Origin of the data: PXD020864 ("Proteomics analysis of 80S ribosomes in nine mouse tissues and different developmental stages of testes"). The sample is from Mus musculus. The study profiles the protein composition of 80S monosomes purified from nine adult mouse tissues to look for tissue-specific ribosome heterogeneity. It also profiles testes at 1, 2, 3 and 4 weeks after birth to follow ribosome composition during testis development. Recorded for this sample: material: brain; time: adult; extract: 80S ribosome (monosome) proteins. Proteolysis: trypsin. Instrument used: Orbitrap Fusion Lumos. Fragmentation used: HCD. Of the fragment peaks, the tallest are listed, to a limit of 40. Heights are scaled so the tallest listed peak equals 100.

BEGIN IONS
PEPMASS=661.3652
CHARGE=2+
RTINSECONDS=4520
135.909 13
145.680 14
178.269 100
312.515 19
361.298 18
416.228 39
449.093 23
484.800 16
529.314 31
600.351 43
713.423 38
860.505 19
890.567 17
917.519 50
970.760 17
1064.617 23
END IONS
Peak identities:
416.228: y4
529.314: y5
600.351: y6
860.505: y8
917.519: y9
Likeliest peptide: VGTFGFLALPGSR, probability 99%
Monoisotopic mass: 1320.7190 Da; Explained intensity: 38%; Protein match: Acetylcholinesterase (Ache, P21836); Taxon: Mus musculus; Observed mass: 1320.716 Da; Order taken from the database: V1-F4, F6-L7, P10-R13